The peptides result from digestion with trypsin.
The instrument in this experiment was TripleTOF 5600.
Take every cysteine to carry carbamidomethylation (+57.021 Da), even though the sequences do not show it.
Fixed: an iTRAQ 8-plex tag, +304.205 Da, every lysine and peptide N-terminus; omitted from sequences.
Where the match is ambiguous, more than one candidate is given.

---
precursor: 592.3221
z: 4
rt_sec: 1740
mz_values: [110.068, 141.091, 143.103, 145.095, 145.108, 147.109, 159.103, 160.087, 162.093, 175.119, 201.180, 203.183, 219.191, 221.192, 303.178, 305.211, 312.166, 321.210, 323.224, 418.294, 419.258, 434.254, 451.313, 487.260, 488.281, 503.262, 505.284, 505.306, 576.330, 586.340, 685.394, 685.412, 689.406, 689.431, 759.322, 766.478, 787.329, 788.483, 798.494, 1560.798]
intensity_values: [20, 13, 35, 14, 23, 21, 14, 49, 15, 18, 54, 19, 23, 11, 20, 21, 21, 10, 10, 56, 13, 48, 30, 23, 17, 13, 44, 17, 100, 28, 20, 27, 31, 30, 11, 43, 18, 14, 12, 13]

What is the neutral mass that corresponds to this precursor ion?
2365.259 Da, the result of (m/z minus 1.00728) times 4.

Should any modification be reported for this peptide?
No, there is none to report.

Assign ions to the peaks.
* 175.119 = y1 +R
* 303.178 = y2 +Q
* 503.262 = y4 +AE
* 434.254 = b1 +E
* 505.284 = b2 +A
* 576.330 = b3 +A
* 689.406 = b4 +L
* 788.483 = b5 +V
* 1560.798 = y10-H2O
* 305.211 = tag ion

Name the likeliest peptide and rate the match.
1) EAALVQQEEEKAEQR (very high)